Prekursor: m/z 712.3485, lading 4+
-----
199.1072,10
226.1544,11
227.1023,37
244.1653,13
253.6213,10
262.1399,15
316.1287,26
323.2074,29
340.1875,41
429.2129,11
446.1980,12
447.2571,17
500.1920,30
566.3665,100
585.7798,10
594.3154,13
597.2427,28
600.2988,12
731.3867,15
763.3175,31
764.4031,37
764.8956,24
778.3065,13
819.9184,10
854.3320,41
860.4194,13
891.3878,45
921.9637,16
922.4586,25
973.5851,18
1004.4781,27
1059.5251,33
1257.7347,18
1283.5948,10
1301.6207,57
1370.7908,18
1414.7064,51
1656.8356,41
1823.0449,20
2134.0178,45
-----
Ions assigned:
m/z 262.14: y2
m/z 447.26: y4
m/z 594.32: y5
m/z 731.39: y6
m/z 860.42: y7
m/z 1059.53: y9
m/z 1301.62: y11
m/z 1414.71: y12
m/z 764.40: y13(2+)
m/z 1656.84: y14
m/z 921.96: y15(2+)
m/z 778.31: b7
m/z 891.39: b8
m/z 446.20: b8(2+)
m/z 1004.48: b9
m/z 585.78: y10-17(2+)
m/z 1283.59: y11-18
m/z 819.92: y14-18(2+)
m/z 316.13: int(WE)
m/z 429.21: int(IWE)
m/z 922.46: y15(2+) isotope
Assignment: SM[Oxidation]GGK[Carbamidomethyl]EDLIWELLNQAQEHFGKDK
Posterior probability: 25%
Other possibilities: [Carbamidomethyl]-SM[Oxidation]GGKEDLIWELLNQAQEHFGKDK (confidence 20%); SM[Oxidation]GGKE[Carbamidomethyl]DLIWELLNQAQEHFGKDK (confidence 15%); SM[Oxidation]GGKED[Carbamidomethyl]LIWELLNQAQEHFGKDK (confidence 15%)
Measured neutral mass: 2845.365 Da

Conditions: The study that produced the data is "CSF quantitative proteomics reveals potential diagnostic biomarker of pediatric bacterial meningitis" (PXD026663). The biological material was derived from Homo sapiens. The sample: material: cerebrospinal fluid. Cleavage enzyme: trypsin. Measured on Q Exactive. Fragment m/z values are singly charged equivalents where a charge could be assigned, and as recorded otherwise.